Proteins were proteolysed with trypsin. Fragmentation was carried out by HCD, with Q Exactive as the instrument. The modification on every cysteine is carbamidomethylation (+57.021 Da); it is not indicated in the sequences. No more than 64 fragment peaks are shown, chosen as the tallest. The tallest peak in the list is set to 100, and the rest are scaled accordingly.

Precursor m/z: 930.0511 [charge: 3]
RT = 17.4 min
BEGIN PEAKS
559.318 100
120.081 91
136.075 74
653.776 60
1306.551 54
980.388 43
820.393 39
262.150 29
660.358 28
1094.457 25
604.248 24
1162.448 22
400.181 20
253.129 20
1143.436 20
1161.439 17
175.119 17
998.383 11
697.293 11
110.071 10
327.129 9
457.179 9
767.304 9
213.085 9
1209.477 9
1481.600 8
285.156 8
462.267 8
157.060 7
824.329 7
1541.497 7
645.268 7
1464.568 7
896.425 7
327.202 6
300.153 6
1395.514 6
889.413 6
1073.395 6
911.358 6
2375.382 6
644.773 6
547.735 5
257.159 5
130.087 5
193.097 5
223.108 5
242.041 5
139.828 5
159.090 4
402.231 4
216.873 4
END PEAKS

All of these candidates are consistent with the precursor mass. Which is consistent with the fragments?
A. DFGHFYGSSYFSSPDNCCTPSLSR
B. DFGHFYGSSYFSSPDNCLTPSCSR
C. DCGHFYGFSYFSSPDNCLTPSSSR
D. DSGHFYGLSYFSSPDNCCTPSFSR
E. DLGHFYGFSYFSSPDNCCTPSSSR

Candidate A.

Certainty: almost certain
Peak assignments: 110.071 = Imm-H; 120.081 = Imm-F; 136.075 = Imm-Y; 175.119 = y1; 213.085 = internal PD; 262.150 = y2; 327.129 = internal PDN; 457.179 = b4; 462.267 = y4; 547.735 = y9(2+); 559.318 = y5; 604.248 = b5; 644.773 = y11-18(2+); 645.268 = y11-17(2+); 653.776 = y11(2+); 660.358 = y6; 697.293 = y12(2+); 767.304 = b6; 820.393 = y7; 824.329 = b7; 911.358 = b8; 980.388 = b9-18; 998.383 = b9; 1094.457 = y9; 1143.436 = b10-18; 1161.439 = b10; 1162.448 = b10 13C; 1209.477 = y10; 1306.551 = y11; 1464.568 = b13-18